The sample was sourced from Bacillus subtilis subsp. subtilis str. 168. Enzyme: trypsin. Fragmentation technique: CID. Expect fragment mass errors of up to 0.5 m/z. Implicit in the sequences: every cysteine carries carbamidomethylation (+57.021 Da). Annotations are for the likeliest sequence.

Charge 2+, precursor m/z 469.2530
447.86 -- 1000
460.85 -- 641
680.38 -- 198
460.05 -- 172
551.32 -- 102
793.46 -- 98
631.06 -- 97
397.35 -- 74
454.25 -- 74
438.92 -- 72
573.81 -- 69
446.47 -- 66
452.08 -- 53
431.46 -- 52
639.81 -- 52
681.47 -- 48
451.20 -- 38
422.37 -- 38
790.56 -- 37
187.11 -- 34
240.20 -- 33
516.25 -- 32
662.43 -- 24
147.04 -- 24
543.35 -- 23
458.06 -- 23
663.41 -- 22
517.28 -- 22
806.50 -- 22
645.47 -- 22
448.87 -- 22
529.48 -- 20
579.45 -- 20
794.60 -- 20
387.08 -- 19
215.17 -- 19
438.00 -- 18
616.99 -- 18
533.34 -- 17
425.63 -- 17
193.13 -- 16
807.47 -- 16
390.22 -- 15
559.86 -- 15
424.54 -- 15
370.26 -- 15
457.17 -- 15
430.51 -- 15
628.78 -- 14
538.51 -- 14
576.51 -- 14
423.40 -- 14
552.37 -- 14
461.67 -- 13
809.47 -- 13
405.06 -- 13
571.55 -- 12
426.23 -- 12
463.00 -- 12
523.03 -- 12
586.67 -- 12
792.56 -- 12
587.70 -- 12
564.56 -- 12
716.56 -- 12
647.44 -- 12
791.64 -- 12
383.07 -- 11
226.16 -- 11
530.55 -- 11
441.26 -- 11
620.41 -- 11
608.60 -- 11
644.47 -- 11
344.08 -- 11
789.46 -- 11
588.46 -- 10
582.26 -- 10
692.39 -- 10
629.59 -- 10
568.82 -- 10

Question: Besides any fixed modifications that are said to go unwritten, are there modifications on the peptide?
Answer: Yes (carbamylation on the N-terminus).

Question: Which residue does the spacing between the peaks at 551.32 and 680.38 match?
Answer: The residue matching the gap of 129.06 is glutamate (E), residue mass 129.04.

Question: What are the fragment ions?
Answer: 147.04 is y1 +K | 422.37 is y3 +FK | 551.32 is y4 +E | 680.38 is y5 +E | 793.46 is y6 +L | 397.35 is y6++ | 516.25 is b4 | 662.43 is y5-H2O | 240.20 is b2-H2O | 460.05 is precursor-H2O++ | 423.40 is y3 isotope | 552.37 is y4 isotope | 681.47 is y5 isotope | 794.60 is y6 isotope

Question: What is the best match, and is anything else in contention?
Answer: [Carbamyl]-TLEEFKK
Reliability: 90%

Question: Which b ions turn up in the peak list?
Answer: b4.

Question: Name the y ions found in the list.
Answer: y1, y3, y4, y5 and y6.

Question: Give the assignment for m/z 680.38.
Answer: m/z 680.38 is y5: the last 5 residues (EEFKK), charge 1+.

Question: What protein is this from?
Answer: Uncharacterized N-acetyltransferase YlbP (ylbP, O34468), residues 13 to 19.